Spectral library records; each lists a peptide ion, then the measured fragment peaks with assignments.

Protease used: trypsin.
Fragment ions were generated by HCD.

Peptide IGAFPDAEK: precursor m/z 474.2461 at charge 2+
86.097 -- 999 immonium L/I
70.066 -- 685 immonium P
256.148 -- 657
255.145 -- 591
175.119 -- 321
273.175 -- 202
84.081 -- 188 immonium K-17
173.128 -- 186
72.081 -- 178
120.081 -- 171 immonium F
272.171 -- 165
129.102 -- 164 y1-18
140.082 -- 132
115.087 -- 121
158.092 -- 111
112.087 -- 107
171.113 -- 97 b2
136.076 -- 87
84.045 -- 82 immonium E-18
110.072 -- 71
212.139 -- 70
559.271 -- 68 y5
201.123 -- 65
147.113 -- 64 y1
130.086 -- 64 y1-17
102.055 -- 60 immonium E
199.180 -- 49
127.087 -- 47
168.113 -- 47
69.071 -- 46
443.280 -- 45
157.133 -- 43
74.061 -- 42
284.123 -- 41 internal PDA
230.150 -- 40
213.087 -- 38
116.071 -- 38
101.071 -- 34
347.193 -- 33 y3
455.280 -- 31
Assignment confidence: 0.95

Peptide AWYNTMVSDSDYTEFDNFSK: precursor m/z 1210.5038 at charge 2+
258.123 -- 999 b2
187.086 -- 473
230.129 -- 426 a2
495.256 -- 370 y4
216.098 -- 367 internal NT
379.161 -- 320 internal YNT
234.145 -- 306 y2
361.150 -- 301 internal YNT-18
757.349 -- 299 y6
278.113 -- 275 internal YN
610.285 -- 272 y5
296.139 -- 177
233.093 -- 173 internal TM
1554.627 -- 154 y13
175.119 -- 149
381.212 -- 147 y3
198.087 -- 146 internal NT-18
377.142 -- 145
1150.503 -- 122 y9
262.117 -- 121 internal NF
230.078 -- 116 internal DN
987.439 -- 112 y8
886.388 -- 106 y7
478.231 -- 104 y4-17
421.189 -- 100 b3
216.132 -- 99 y2-18
347.138 -- 90 internal NTM
322.154 -- 87
405.125 -- 87 internal SDSD
349.150 -- 85 internal NFS
329.127 -- 85 internal NTM-18
205.100 -- 82 internal TM-28
250.118 -- 81 internal YN-28
200.139 -- 81
493.193 -- 80 internal TEFD
362.139 -- 79
780.272 -- 78
1352.572 -- 77 y11
247.107 -- 77
1653.692 -- 76 y14
Assignment confidence: 0.99

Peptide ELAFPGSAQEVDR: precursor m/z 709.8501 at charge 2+
120.081 -- 999 immonium F
958.459 -- 935 y9
215.139 -- 927 a2
243.134 -- 820 b2
175.119 -- 718 y1
861.407 -- 294 y8
314.171 -- 266 b3
225.123 -- 224 b2-18
197.128 -- 219
296.162 -- 185 b3-18
268.166 -- 159
242.113 -- 132 internal PGS
155.081 -- 129 internal PG
479.732 -- 122 y9^2
389.215 -- 115 y3
191.118 -- 115
717.350 -- 82 y6
804.379 -- 78 y7
1176.550 -- 76
518.258 -- 74 y4
570.251 -- 73 internal PGSAQE
940.445 -- 68 y9-18
127.087 -- 67 internal PG-28
784.340 -- 67
441.209 -- 67 internal PGSAQ
313.152 -- 64 internal PGSA
295.140 -- 64
103.055 -- 62
941.432 -- 61 y9-17
158.093 -- 58 y1-17
224.103 -- 57 internal PGS-18
629.291 -- 56 y5-17
646.315 -- 55 y5
200.103 -- 54 internal AQ
1105.511 -- 53
273.121 -- 48 y2-17
215.160 -- 48
116.071 -- 47
258.108 -- 46 internal QE
120.072 -- 44
Assignment confidence: 0.99

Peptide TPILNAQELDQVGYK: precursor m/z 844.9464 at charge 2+
199.107 -- 999 b2
171.113 -- 911 a2
183.149 -- 858 internal PI-28
312.191 -- 739 b3
159.091 -- 666
136.076 -- 577 immonium Y
211.144 -- 548 internal PI
147.113 -- 523 y1
367.198 -- 516 y3
129.102 -- 486 y1-18
294.181 -- 352 b3-18
130.086 -- 338 y1-17
228.134 -- 292 internal LN
466.266 -- 273 y4
244.092 -- 259 internal DQ
130.065 -- 216
310.176 -- 215 y2
709.352 -- 197 y6
258.108 -- 182 internal QE
577.300 -- 175 y5-17
324.228 -- 165 internal PIL
132.081 -- 155
443.187 -- 152 internal NAQE
199.180 -- 149
314.146 -- 148 internal NAQ
120.081 -- 146
299.171 -- 141 internal LNA
425.275 -- 139 b4
357.177 -- 139 internal LDQ
594.324 -- 137 y5
341.218 -- 136 internal ILN
200.104 -- 135 internal AQ
193.097 -- 131
822.438 -- 131 y7
329.146 -- 122 internal AQE
250.154 -- 121
183.113 -- 120
153.102 -- 119
155.081 -- 118
556.273 -- 108
Assignment confidence: 0.99

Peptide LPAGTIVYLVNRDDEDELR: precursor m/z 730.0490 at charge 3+
288.202 -- 999 y2
989.495 -- 741 y17^2
175.119 -- 704 y1
417.245 -- 623 y3
953.977 -- 548 y16^2
169.097 -- 500 internal PA
183.149 -- 408 a2
226.118 -- 391 internal PAG
211.144 -- 372 b2
309.155 -- 357
661.314 -- 344 y5
818.400 -- 323 y13^2
768.866 -- 280 y12^2
327.165 -- 248 internal PAGT
776.341 -- 199 y6
874.943 -- 193 y14^2
1038.521 -- 172 y18^2 iso1
230.113 -- 160 internal AGT
422.240 -- 160 b5-18
254.149 -- 160
1561.744 -- 146
158.092 -- 136 y1-17
1144.487 -- 133 y9-17
263.138 -- 132 internal VY
532.271 -- 129 y4
925.465 -- 128 y15^2
1519.700 -- 123 y12-17
325.186 -- 116
1243.552 -- 112 y10-17
271.175 -- 112 y2-17
1038.025 -- 107 y18^2
215.139 -- 106 internal TI
1619.766 -- 105
1317.672 -- 104
1490.713 -- 102
891.365 -- 100 y7
297.191 -- 96
187.143 -- 93 internal TI-28
687.335 -- 90 y11^2
1219.551 -- 89
Assignment confidence: 0.99

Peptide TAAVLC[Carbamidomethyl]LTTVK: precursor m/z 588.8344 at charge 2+
86.097 -- 999 immonium L/I
120.081 -- 396
84.081 -- 321 immonium K-17
173.092 -- 314 b2
145.097 -- 286 a2
129.102 -- 246 y1-18
175.119 -- 233
84.045 -- 227
101.071 -- 220
199.181 -- 214
110.072 -- 182
147.113 -- 166 y1
244.130 -- 160 b3
127.087 -- 157
136.076 -- 134
102.055 -- 123
374.211 -- 121
303.214 -- 120
143.118 -- 106
132.077 -- 85
87.056 -- 84
130.086 -- 83 y1-17
373.209 -- 78
617.289 -- 77
834.475 -- 76 y7
346.220 -- 75
199.107 -- 65
329.192 -- 62
227.103 -- 61
173.128 -- 59
243.111 -- 59
112.087 -- 56
215.139 -- 54
274.122 -- 54
226.082 -- 53
482.283 -- 52
227.176 -- 52
244.166 -- 51
171.112 -- 51
347.227 -- 47 y3
Assignment confidence: 0.99